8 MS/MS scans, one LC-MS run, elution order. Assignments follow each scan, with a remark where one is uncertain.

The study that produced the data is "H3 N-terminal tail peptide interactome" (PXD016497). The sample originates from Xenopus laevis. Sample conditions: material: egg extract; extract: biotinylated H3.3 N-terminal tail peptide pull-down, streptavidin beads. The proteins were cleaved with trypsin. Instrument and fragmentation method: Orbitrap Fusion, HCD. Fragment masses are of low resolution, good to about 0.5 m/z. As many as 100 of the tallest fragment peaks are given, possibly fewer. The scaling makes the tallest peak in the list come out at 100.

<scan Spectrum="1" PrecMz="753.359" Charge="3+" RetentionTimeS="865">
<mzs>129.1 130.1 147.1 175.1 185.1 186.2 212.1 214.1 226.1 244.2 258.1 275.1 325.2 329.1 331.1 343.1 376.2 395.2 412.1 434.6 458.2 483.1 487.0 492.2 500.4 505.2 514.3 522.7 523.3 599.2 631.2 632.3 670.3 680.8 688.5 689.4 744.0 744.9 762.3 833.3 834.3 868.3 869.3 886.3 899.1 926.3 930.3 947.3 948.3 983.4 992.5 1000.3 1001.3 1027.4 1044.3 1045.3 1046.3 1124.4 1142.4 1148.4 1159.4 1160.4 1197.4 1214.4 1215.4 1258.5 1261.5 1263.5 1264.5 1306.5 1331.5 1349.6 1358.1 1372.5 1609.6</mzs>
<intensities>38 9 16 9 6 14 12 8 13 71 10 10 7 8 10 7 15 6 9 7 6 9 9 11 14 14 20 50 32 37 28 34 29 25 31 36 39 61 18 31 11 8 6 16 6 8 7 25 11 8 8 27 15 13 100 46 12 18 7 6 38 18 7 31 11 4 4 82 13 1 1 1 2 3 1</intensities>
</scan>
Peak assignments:
y1: 147.1
y2: 275.1
y3: 376.2
y4: 505.2
y6: 762.3
y7: 833.3
y8: 947.3
y9: 1044.3
y9 2+: 522.7
y10: 1159.4
y11: 1258.5
y12: 1372.5
b6: 599.2
b7: 670.3
b9: 886.3
b10: 1000.3
b12: 1214.4
y2-NH3: 258.1
y8-NH3: 930.3
y9-NH3: 1027.4
y10-NH3: 1142.4
b5-NH3: 483.1
b12-NH3: 1197.4
b10-NH3 2+ or b10-H2O 2+: 492.2
b19-H2O 2+ or b10-NH3: 983.4
b19 2+ or y18-H2O 2+: 992.5
y7 isotope: 834.3
y8 isotope: 948.3
y9 isotope: 1045.3
y10 isotope: 1160.4
b12 isotope: 1215.4
Peptide: AGKENVASENVDPNAEQETQK
ID confidence: 99%
Modifications: none
Monoisotopic mass: 2257.0458 Da
Explained intensity: 46%
Measured neutral mass: 2257.055 Da
Stretches of unproven order: A1-V6, S8-E9, E16-Q17

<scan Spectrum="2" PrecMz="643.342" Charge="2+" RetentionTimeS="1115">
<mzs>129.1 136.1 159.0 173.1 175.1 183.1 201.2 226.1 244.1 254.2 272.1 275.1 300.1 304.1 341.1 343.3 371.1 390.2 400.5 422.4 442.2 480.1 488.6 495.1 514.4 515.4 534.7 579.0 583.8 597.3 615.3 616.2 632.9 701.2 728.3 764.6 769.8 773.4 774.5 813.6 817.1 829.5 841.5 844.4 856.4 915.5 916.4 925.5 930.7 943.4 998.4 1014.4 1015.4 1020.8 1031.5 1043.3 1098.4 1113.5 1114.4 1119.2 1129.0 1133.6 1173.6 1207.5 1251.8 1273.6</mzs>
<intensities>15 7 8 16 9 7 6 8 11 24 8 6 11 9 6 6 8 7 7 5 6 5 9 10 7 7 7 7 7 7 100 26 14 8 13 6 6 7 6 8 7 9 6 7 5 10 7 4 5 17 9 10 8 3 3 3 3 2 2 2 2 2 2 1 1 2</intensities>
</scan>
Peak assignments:
y2: 275.1
y3: 390.2
y5: 615.3
y6: 728.3
y7: 829.5
y8: 943.4
y9: 1014.4
y10: 1113.5
b2: 173.1
b3: 272.1
b4: 343.3
y1-H2O: 129.1
y5-H2O: 597.3
y8-H2O: 925.5
b3-H2O: 254.2
a3: 244.1
y5 isotope: 616.2
y9 isotope: 1015.4
y10 isotope: 1114.4
Peptide: ATVANTIPQDQK
ID confidence: 99%
Modifications: none
Monoisotopic mass: 1284.6674 Da
Explained intensity: 50%
Measured neutral mass: 1284.669 Da
Stretches of unproven order: A1-T2, P8-Q9, Q11-K12

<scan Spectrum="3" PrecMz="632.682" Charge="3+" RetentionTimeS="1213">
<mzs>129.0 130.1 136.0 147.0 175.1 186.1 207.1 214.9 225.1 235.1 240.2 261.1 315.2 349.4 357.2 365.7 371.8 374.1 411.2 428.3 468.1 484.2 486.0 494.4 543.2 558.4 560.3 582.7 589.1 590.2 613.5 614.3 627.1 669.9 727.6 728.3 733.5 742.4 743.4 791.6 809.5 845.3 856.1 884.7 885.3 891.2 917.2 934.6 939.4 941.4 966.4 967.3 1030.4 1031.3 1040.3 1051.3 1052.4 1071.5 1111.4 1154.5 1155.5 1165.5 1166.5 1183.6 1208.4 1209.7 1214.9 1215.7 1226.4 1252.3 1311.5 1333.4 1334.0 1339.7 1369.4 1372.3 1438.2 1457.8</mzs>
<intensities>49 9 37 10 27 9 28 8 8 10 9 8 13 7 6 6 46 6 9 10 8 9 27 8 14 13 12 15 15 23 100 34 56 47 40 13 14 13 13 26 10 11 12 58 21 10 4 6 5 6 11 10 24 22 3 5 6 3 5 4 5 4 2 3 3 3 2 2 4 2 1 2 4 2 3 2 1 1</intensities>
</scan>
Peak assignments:
y1: 175.1
y10: 1154.5
y11 2+: 613.5
y12 2+: 669.9
y16 2+: 884.7
y16 3+: 590.2
b5: 558.4
b7: 742.4
b7 2+: 371.8
b8 2+: 428.3
Peptide: QDKDAIAILDGIPSRQR
ID confidence: 75%
Measured neutral mass: 1895.024 Da

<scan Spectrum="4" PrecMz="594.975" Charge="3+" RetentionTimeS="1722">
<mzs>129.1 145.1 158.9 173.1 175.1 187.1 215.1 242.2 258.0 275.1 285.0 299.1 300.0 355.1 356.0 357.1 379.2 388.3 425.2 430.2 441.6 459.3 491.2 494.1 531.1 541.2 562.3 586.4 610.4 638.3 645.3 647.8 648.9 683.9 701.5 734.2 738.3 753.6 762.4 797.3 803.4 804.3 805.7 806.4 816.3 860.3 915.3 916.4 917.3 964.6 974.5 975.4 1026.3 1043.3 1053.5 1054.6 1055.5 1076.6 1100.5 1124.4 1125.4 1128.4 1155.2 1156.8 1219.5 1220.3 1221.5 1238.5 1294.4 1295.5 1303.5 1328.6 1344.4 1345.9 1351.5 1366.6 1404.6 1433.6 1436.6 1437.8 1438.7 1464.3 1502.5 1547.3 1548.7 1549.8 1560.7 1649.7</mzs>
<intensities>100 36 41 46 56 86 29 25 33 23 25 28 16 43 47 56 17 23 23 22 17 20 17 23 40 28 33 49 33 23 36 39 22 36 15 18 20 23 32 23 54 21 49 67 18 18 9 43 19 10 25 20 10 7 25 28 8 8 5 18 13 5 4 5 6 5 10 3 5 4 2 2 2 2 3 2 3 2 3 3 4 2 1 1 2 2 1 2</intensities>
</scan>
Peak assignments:
y1: 175.1
y7: 803.4
y8: 916.4
y9: 1053.5
y10: 1124.4
y12: 1294.4
y12 2+: 647.8
y14 2+: 734.2
y15 2+: 762.4
y16 2+: 806.4
b2: 173.1
b11 2+: 491.2
y11-H2O: 1219.5
y15-H2O 2+: 753.6
b3-H2O: 242.2
b4-H2O: 299.1
b10-H2O 2+: 425.2
b12-H2O: 1076.6
b16-H2O 2+: 738.3
a2: 145.1
y16-NH3 2+ or y16-H2O 2+: 797.3
y7 isotope: 804.3
y8 isotope: 917.3
y10 isotope: 1125.4
y11-H2O isotope: 1220.3
y12 isotope: 1295.5
Peptide: ATSGTAGLAHLNQTAVDR
ID confidence: 99%
Modifications: none
Monoisotopic mass: 1781.9020 Da
Explained intensity: 36%
Measured neutral mass: 1781.903 Da
Stretches of unproven order: A1-T2, T5-A6, G7-L8, N12-D17

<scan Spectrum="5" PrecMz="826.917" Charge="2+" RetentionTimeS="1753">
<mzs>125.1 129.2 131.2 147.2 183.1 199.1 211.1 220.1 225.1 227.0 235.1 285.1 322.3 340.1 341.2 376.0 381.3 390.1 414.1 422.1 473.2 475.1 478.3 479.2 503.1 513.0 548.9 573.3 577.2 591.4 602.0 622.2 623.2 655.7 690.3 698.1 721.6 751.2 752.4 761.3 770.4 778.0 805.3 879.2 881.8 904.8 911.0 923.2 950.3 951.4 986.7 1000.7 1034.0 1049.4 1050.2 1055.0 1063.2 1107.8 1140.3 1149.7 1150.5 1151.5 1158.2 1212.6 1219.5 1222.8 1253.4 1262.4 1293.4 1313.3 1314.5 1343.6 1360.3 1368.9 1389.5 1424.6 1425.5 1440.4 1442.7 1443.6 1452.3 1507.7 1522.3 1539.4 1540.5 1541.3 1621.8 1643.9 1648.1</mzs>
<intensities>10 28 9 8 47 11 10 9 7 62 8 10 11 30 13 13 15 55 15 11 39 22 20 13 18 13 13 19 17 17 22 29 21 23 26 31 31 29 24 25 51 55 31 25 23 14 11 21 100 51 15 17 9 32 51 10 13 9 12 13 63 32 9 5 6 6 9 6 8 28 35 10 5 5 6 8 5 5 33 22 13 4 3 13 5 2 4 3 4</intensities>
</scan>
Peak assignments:
y4: 478.3
y6: 622.2
y7: 751.2
y7 2+: 376.0
y8: 879.2
y9: 950.3
y10: 1049.4
y11: 1150.5
y13: 1442.7
y13 2+: 721.6
y14 2+: 770.4
b2: 211.1
b3: 340.1
b4: 503.1
y14-H2O 2+: 761.3
a2: 183.1
a4: 475.1
y9 isotope: 951.4
y11 isotope: 1151.5
y13 isotope: 1443.6
Peptide: LPEYTVAQESGPPHK
ID confidence: 99%
Modifications: none
Monoisotopic mass: 1651.8206 Da
Explained intensity: 39%
Measured neutral mass: 1651.819 Da
Stretches of unproven order: S10-G11, P12-K15

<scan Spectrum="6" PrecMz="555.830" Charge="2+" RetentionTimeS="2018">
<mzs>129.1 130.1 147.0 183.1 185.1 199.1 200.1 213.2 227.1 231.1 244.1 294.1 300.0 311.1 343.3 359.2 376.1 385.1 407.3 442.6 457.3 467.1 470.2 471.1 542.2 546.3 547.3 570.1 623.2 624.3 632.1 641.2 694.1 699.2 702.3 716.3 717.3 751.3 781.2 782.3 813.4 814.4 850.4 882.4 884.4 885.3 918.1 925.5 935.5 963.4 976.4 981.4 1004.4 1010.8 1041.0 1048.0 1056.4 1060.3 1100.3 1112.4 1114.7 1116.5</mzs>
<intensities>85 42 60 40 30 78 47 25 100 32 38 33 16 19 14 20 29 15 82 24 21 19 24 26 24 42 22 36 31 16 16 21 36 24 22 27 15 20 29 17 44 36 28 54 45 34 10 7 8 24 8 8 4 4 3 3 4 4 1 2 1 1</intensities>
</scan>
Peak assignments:
y1: 147.0
y2: 244.1
y3: 343.3
y4: 471.1
y5: 542.2
y7: 716.3
y8: 813.4
y8 2+: 407.3
y9: 884.4
y9 2+: 442.6
b2: 227.1
y1-H2O: 129.1
b8-NH3: 751.3
b9-NH3: 850.4
a2: 199.1
y7 isotope: 717.3
Peptide: LIAPSSAQVPK
ID confidence: 99%
Modifications: none
Monoisotopic mass: 1109.6445 Da
Explained intensity: 43%
Measured neutral mass: 1109.645 Da
Stretches of unproven order: none

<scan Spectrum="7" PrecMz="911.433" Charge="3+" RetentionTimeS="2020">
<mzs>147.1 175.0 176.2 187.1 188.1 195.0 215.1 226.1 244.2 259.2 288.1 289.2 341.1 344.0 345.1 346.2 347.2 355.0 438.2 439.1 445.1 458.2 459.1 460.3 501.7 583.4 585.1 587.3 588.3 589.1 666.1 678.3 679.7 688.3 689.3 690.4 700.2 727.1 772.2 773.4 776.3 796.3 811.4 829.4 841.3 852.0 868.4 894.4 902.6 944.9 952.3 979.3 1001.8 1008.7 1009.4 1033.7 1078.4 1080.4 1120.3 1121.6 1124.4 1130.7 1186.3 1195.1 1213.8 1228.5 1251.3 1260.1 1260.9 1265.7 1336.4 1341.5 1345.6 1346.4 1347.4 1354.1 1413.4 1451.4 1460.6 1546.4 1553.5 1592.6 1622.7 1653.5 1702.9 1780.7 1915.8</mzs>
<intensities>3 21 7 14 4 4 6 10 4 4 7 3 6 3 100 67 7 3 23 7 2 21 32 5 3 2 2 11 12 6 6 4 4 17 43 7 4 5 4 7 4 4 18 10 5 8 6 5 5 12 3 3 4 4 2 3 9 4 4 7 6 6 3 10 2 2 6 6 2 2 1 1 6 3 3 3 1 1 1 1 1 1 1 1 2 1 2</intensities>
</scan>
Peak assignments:
y1: 147.1
y2: 244.2
y3: 341.1
y4: 438.2
y13: 1345.6
y15 2+: 773.4
y19 2+: 944.9
y22 2+: 1130.7
y23 2+: 1195.1
b2: 215.1
b3: 344.0
b5: 587.3
b17: 1780.7
y2-H2O: 226.1
y22-H2O 2+: 1121.6
a2: 187.1
a6: 688.3
y4 isotope: 439.1
y13 isotope: 1346.4
Peptide: TLEENEEGEGVEAPKPAAQEGEPPPK
ID confidence: 99%
Modifications: none
Monoisotopic mass: 2731.2824 Da
Explained intensity: 22%
Measured neutral mass: 2731.277 Da
Stretches of unproven order: T1-L2, G8-V11, E12-A13, P14-A17, A18-E22

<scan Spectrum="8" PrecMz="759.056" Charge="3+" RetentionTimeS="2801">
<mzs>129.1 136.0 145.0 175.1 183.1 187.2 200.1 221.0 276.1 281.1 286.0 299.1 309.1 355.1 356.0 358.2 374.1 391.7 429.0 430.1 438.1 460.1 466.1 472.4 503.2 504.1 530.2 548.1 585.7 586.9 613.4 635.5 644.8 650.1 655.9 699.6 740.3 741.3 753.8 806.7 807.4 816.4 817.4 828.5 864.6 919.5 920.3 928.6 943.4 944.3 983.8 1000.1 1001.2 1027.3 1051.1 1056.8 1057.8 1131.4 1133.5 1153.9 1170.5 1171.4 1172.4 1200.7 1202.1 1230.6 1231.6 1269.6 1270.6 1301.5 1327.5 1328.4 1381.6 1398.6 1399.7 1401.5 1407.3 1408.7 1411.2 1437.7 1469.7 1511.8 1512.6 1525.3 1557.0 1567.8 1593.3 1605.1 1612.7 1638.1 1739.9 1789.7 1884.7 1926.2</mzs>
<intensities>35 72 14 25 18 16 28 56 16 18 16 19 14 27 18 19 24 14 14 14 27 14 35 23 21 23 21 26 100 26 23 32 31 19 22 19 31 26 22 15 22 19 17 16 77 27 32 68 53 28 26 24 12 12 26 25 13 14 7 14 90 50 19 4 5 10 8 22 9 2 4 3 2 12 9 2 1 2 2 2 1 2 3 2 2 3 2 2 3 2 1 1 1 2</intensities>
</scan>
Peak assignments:
y1: 175.1
y3: 374.1
y7: 816.4
y10: 1170.5
y10 2+: 585.7
y11: 1269.6
y11 2+: 635.5
y12: 1398.6
y12 2+: 699.6
y13: 1511.8
y14: 1612.7
y14 2+: 807.4
y15 2+: 864.6
y16 2+: 928.6
y19 2+: 1056.8
b2: 221.0
b5: 548.1
b19 2+: 1051.1
y12-NH3: 1381.6
y16-H2O 2+: 919.5
b5-H2O: 530.2
Imm-Y: 136.0
y10 isotope: 1171.4
y11 isotope: 1270.6
y12 isotope: 1399.7
Peptide: YGAQQDTIEVPEKDLVDKAR
ID confidence: 99%
Modifications: none
Monoisotopic mass: 2274.1492 Da
Explained intensity: 45%
From protein: DNA replication licensing factor mcm2 (mcm2, P55861)
Measured neutral mass: 2274.146 Da
Stretches of unproven order: A3-Q4, P11-K13, D14-D17, K18-A19